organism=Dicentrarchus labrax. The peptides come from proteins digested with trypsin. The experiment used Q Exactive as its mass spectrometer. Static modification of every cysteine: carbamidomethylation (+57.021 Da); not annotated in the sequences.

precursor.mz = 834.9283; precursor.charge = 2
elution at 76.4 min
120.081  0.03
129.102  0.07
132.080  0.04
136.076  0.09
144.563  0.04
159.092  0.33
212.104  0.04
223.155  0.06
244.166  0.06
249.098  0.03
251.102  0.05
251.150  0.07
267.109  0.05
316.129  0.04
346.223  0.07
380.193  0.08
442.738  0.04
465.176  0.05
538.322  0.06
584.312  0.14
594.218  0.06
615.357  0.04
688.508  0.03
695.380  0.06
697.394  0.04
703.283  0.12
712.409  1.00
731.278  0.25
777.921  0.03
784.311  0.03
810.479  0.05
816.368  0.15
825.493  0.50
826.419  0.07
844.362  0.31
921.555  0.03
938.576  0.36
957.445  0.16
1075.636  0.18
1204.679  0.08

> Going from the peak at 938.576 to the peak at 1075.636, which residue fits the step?
Delta = 137.060; match: histidine (H) (residue mass 137.059).

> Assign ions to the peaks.
712.41 is y7 | 825.49 is y8 | 938.58 is y9 | 159.09 is imm. W | 844.36 is b6 | 731.28 is b5 | 1075.64 is y10 | 957.45 is b7 | 816.37 is a6 | 703.28 is a5 | 136.08 is imm. Y | 380.19 is int EHL | 1204.68 is y11 | 129.10 is y1-H2O | 251.15 is int HL | 826.42 is parent-NH3^2+ | 223.16 is int HL-CO | 244.17 is y2 | 594.22 is b4 | 538.32 is y10^2+ | 695.38 is y7-NH3 | 251.10 is a2 | 465.18 is b3 | 267.11 is int EH | 316.13 is int WE | 615.36 is y6 | 921.56 is y9-NH3 | 249.10 is int EH-H2O

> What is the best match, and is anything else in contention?
  DYWEHLLPASGRPK (very high, 99%)

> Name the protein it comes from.
Hcy-binding domain-containing protein (A0A8C4IDY6), residues 343 to 356.

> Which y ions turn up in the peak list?
y2, y6, y7, y8, y9, y10 and y11.

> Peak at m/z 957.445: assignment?
mz=957.445; ion=b7; description=the first 7 residues (DYWEHLL), charge 1+